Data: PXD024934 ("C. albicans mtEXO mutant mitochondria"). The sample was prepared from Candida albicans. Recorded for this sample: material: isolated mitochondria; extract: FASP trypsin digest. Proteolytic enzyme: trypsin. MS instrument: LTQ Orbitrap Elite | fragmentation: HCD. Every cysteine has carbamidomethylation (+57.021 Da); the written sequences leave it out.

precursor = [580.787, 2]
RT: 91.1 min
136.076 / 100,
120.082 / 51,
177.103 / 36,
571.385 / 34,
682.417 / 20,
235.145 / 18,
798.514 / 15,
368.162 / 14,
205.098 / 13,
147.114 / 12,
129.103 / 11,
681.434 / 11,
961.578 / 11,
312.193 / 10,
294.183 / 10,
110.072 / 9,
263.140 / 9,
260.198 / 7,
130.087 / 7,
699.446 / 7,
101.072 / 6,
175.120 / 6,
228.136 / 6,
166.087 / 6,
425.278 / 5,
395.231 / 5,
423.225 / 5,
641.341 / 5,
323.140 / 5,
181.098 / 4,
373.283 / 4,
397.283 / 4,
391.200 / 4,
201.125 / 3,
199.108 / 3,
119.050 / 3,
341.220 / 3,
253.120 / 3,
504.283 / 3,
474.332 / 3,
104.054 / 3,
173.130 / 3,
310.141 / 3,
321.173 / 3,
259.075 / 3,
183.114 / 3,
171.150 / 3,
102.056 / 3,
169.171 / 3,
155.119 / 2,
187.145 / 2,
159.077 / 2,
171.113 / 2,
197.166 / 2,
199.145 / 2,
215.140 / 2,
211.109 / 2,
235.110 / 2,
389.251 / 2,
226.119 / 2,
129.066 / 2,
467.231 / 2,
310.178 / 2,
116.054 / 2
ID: FDGVTSMLYK - likely
Precursor neutral mass: 1159.559 Da
Peak identities:
  104.054 imm(M)
  120.082 imm(F)
  129.103 y1-H2O
  130.087 y1-NH3
  136.076 imm(Y)
  147.114 y1
  235.110 a2
  310.178 y2
  321.173 y5^2+
  641.341 y5